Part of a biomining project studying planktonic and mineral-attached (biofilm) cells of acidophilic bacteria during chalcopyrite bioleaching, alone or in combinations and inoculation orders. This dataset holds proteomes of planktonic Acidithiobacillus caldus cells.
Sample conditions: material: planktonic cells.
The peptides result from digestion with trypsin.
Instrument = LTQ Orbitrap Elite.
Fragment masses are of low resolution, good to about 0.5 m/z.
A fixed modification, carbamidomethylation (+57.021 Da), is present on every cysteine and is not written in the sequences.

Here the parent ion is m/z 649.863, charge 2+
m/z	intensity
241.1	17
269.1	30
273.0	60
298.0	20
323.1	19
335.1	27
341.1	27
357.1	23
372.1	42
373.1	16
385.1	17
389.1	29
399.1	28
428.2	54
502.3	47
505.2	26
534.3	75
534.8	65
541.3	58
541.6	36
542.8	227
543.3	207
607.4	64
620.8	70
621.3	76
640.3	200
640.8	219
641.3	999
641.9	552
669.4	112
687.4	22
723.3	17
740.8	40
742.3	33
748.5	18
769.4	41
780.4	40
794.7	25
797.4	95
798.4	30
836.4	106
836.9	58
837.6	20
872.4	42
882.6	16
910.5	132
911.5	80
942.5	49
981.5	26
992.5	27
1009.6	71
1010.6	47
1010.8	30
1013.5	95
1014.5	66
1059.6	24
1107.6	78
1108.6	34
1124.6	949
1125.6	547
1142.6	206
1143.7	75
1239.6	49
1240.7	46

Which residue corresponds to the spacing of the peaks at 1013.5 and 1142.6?
The interval measures 129.1 and matches glutamate (E), residue mass 129.0.

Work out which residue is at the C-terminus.
R (arginine).

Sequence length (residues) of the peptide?
It contains 11 residues.

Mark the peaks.
y3 at 389.1, y4 at 502.3, y8 at 942.5, y9 at 1013.5, y10 at 1142.6, b3 at 357.1, b4 at 428.2, b5 at 541.3, b6 at 669.4, b7 at 797.4, b8 at 910.5, b9 at 1009.6, b10 at 1124.6, y2-NH3 at 273.0, y3-NH3 at 372.1, b2-NH3 at 269.1, b7-NH3 at 780.4, b9-NH3 at 992.5, b10-NH3 at 1107.6, a7 at 769.4, a9 at 981.5, precursor-H2O²⁺ at 640.8, b7 M+1 at 798.4, b8 M+1 at 911.5, b9 M+1 at 1010.6, y9 M+1 at 1014.5, b10-NH3 M+1 at 1108.6, b10 M+1 at 1125.6, y10 M+1 at 1143.7

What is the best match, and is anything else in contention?
1) REAALQQLVDR (confidence 99%)

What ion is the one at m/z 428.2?
The peak at m/z 428.2 is assigned to b4, which represents the first 4 residues (REAA), charge 1+.

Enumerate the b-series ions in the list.
b3, b4, b5, b6, b7, b8, b9 and b10.

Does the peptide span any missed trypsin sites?
1; cleavage was missed after R1.

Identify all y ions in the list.
y3, y4, y8, y9 and y10.